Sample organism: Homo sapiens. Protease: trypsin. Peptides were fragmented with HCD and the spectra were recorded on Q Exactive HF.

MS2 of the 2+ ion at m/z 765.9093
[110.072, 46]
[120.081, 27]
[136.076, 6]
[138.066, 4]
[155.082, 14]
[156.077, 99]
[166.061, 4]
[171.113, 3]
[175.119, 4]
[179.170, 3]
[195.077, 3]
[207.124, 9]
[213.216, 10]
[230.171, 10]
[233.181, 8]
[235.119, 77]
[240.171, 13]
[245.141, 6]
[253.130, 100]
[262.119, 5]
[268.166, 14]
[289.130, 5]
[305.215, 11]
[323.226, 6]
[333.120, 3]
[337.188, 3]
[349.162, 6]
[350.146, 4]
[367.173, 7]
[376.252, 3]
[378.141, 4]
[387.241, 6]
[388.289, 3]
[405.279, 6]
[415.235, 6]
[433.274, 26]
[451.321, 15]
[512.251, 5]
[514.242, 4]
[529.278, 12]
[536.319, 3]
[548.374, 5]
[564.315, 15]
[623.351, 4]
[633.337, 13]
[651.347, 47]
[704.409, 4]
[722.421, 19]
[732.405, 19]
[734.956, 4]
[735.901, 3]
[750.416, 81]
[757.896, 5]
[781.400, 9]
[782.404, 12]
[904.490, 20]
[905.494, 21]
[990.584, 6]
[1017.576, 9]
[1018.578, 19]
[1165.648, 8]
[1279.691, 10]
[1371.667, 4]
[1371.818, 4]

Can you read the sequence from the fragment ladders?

Precursor m/z = 765.9093, charge = 2+, neutral mass = 1529.804 Da.

The y ions, taken from the C-terminus, build up from water plus a proton (19.018):
y1 156.077: +137.059 = H
y2 253.130: +97.053 = P
y3 367.173: +114.043 = N
y4 514.242: +147.069 = F
y(n) 781.400: +267.158 = a gap, not read here
From the final y ion to the full peptide (MH+): 749.41 = a gap, not read here

Here is the b series, read from the N-terminus and starting from a proton (1.007):
b1 433.274: +432.267 = Q with the terminal +304.21
b2 564.315: +131.041 = M
b3 651.347: +87.032 = S
b4 750.416: +99.069 = V
b6 904.490: +154.074 = a gap (could be G + P, in either order)
b7 1017.576: +113.086 = L/I

These steps get as far as (tmtpro)-QMSV<154.074>LFNPH, leaving the gaps open. L stands for leucine or isoleucine, which have the same mass.

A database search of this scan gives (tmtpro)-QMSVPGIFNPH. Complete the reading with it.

154.074 Da is PG, whose residues add up to 154.074.
Whole peptide: calculated 1529.799 Da, measured 1529.804.

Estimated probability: 0.99
Assignments: 110.072 -> imm. H; 120.081 -> imm. F; 138.066 -> y1-H2O; 155.082 -> internal-PG; 156.077 -> y1; 171.113 -> internal-GI; 235.119 -> y2-H2O; 253.130 -> y2; 262.119 -> internal-FN; 268.166 -> internal-PGI; 305.215 -> whole tag; 349.162 -> y3-H2O; 350.146 -> y3-NH3; 367.173 -> y3; 405.279 -> a1; 415.235 -> internal-PGIF; 433.274 -> b1; 514.242 -> y4; 529.278 -> internal-PGIFN; 536.319 -> a2; 564.315 -> b2; 623.351 -> a3; 633.337 -> b3-H2O; 651.347 -> b3; 722.421 -> a4; 732.405 -> b4-H2O; 750.416 -> b4; 781.400 -> y7; 904.490 -> b6; 905.494 -> b6 isotope; 1017.576 -> b7